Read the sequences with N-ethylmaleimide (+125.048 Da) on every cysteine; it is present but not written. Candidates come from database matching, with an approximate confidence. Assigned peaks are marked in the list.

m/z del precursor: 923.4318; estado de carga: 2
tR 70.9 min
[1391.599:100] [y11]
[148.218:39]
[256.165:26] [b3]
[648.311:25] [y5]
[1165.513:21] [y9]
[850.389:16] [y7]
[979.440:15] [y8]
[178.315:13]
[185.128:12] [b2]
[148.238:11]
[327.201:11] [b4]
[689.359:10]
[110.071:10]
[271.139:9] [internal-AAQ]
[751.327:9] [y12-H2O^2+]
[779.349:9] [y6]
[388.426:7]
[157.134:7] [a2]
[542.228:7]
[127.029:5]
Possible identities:
  ALAAQPEWEAMPFNDR, probability 99%
Theoretical neutral mass: 1844.8516 Da
Precursor mass error: -1.4 ppm
Cleavage: one end was not made by the enzyme
Order not fixed by the main ion series: A1-L2, P6-E7, P12-R16

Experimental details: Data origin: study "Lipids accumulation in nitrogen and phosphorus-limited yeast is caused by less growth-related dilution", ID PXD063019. Organisms in this study: Yarrowia lipolytica and Rhodotorula toruloides. Sample conditions: strain: IFO0880; material: cells; method: label-free data-dependent acquisition, Orbitrap Fusion Lumos. The digesting enzyme was trypsin. The method of fragmentation was HCD.